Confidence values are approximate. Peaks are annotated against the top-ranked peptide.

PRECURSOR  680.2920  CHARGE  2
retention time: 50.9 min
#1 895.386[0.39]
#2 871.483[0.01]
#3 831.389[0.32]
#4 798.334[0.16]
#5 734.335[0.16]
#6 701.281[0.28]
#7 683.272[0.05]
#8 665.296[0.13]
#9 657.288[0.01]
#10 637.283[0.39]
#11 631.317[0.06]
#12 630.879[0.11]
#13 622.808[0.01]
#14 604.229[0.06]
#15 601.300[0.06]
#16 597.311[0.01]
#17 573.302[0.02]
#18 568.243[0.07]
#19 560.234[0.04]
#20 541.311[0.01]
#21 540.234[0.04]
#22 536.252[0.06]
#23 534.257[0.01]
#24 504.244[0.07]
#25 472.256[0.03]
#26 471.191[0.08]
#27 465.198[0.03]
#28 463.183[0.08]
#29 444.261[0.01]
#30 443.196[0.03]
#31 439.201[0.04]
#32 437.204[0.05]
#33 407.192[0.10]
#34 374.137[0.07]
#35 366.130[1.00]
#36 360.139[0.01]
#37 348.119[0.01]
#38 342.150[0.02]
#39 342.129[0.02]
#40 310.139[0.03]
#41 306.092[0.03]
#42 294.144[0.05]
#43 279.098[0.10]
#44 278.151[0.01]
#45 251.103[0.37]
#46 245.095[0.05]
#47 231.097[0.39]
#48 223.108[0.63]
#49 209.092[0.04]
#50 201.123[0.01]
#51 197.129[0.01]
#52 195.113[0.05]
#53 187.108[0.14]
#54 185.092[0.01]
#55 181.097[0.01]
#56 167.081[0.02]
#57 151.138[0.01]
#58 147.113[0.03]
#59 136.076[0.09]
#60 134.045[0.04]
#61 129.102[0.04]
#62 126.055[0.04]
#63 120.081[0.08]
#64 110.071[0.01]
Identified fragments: y1 at 134.045, y2 at 231.097, y3 at 360.139, y5 at 604.229, y6 at 701.281, y7 at 798.334, y8 at 895.386, b2 at 251.103, b3 at 366.130, b4 at 465.198, y3-H2O at 342.129, y5-CH4SO at 540.234, y6-CH4SO at 637.283, y6-H2O at 683.272, y7-CH4SO at 734.335, y8-CH4SO at 831.389, b3-H2O at 348.119, a2 at 223.108, a4 at 437.204, int. PP at 195.113, int. VP at 197.129, int. PM(ox) at 245.095, int. YD at 279.098, int. PPM(ox) at 342.150, int. PM(ox)E at 374.137, int. PPPM(ox) at 439.201, int. PPM(ox)E at 471.191, int. PPPPM(ox) at 536.252, int. PPPM(ox)E at 568.243, int. PPPPM(ox)E at 665.296, Y immonium at 136.076
Candidates: {"SYDVPPPPM(ox)EPD": "99%"}
Formula: C60H86N12O22S
Theoretical neutral mass: 1358.5700 Da
Precursor mass error: -0.4 ppm
Explained intensity: 81%
Observed mass: 1358.569 Da

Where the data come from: Species: Homo sapiens. The fragments were produced by HCD.